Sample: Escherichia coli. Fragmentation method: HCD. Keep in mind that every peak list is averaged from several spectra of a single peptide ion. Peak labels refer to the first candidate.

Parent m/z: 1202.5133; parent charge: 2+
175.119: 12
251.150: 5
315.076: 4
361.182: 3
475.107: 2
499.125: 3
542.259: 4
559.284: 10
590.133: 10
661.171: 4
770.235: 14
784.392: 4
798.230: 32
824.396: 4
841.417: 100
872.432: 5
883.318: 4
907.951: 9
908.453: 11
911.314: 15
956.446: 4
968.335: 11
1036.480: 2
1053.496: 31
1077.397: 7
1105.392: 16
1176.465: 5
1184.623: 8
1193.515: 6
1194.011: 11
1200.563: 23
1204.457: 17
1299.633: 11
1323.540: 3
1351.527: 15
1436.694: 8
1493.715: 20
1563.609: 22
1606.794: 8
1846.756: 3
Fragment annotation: y1 +R 175.119, y3 +GE 361.182, y5 +PT 559.284, y7 +PQ 784.392, y8 +G 841.417, y9 +D 956.446, y10 +P 1053.496, y11 +F 1200.563, y12 +V 1299.633, y13 +H 1436.694, y14 +G 1493.715, y15 +L 1606.794, y16 2+ +H 872.432, y17 2+ +A 907.951, b3 +C(pyrocam)GN 315.076, b4 +C(cam) 475.107, b5 +D 590.133, b6 +A 661.171, b7 +H 798.230, b8 +L 911.314, b9 +G 968.335, b10 +H 1105.392, b11 +V 1204.457, b12 +F 1351.527, b14 +PD 1563.609, y5-NH3 542.259, y8-NH3 824.396, a7 770.235, a8 883.318, a10 1077.397, a11 1176.465, a12 1323.540, prec-H2O 2+ 1193.515, prec-NH3 2+ 1194.011, int(HL) 251.150, y17 2+ 13C 908.453
Proposed peptide: C(pyrocam)GNC(cam)DAHLGHVFPDGPQPTGER (0.99)
Modifications: cyclised carbamidomethylation on C1 and carbamidomethylation on C4 | Theoretical neutral mass: 2403.0121 Da | Bonds covered: 16 of 21 | Protein match: Peptide methionine sulfoxide reductase MsrB (msrB, P0A746) | Residues: 95-116 | Order not shown by the fragments: C1-N3, P16-Q17, P18-T19, G20-E21